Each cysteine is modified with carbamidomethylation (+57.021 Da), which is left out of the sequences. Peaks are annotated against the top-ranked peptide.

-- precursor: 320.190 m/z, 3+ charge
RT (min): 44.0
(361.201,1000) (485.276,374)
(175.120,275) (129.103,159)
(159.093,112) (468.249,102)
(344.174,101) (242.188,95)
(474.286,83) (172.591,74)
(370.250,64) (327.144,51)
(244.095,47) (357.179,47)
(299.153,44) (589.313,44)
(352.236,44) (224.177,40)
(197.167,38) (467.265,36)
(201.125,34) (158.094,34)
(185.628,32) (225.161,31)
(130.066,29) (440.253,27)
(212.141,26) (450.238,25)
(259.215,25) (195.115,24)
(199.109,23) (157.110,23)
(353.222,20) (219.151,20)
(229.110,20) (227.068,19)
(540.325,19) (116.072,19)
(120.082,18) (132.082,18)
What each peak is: 175.12 (y1 +R); 361.20 (y2 +W); 474.29 (y3 +L); 589.31 (y4 +D); 242.19 (b2 +KL); 370.25 (b3 +Q); 185.63 (b3^2); 485.28 (b4 +D); 157.11 (y1-H2O); 158.09 (y1-NH3); 344.17 (y2-NH3); 172.59 (y2-NH3^2); 224.18 (b2-H2O); 225.16 (b2-NH3); 352.24 (b3-H2O); 353.22 (b3-NH3); 467.27 (b4-H2O); 468.25 (b4-NH3); 244.10 (internal QD); 357.18 (internal LQD); 159.09 (imm(W))
First choice: KLQDLWR - near certain
Mods: none; Calculated mass: 957.5396 Da; Explained intensity: 81%; Bonds covered: 5 of 6

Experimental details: The sample originates from Homo sapiens. Digestion: trypsin. Spectra were acquired by HCD fragmentation.